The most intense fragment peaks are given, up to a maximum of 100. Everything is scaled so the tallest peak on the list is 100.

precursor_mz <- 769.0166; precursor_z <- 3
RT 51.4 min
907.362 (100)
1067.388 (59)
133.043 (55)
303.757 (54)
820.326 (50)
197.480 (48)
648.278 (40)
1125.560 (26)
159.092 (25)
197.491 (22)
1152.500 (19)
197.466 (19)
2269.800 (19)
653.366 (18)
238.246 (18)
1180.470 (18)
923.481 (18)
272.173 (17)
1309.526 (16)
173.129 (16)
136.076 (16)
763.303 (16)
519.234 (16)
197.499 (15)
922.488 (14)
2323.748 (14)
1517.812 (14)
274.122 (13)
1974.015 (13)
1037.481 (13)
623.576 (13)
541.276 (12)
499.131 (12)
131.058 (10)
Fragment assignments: 272.17: y2 | 519.23: y4 | 648.28: y5 | 763.30: y6 | 820.33: y7 | 907.36: y8 | 1067.39: y9 | 1180.47: y10 | 1309.53: y11 | 1125.56: b11 | 274.12: LC[Carbamidomethyl] internal | 133.04: imm C(cam)
Sequence: LPPGTIGTC[Carbamidomethyl]VELC[Carbamidomethyl]SGDESC[Carbamidomethyl]PR (90%)
PTMs: carbamidomethylation on C9, carbamidomethylation on C13 and carbamidomethylation on C19
Chemical formula: C93H153N27O35S3
Monoisotopic mass: 2304.0185 Da
Precursor error: +4.1 ppm
Intensity explained: 50%
Backbone bonds with an ion: 9 of 20
Protein: WAP domain-containing protein (LOC102148710, A0A3Q2KWM2)
Protein positions: 113-133
Taxon: Equus caballus
Measured neutral mass: 2304.028 Da
Order not fixed by the main ion series: L1-V10, S18-C19, P20-R21

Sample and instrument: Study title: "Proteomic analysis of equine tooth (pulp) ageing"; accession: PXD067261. The origin of the sample is Equus caballus. Recorded for this sample: material: dental pulp of cheek tooth; extract: guanidine hydrochloride extract. Digestion protease: trypsin. Measured on Q Exactive HF.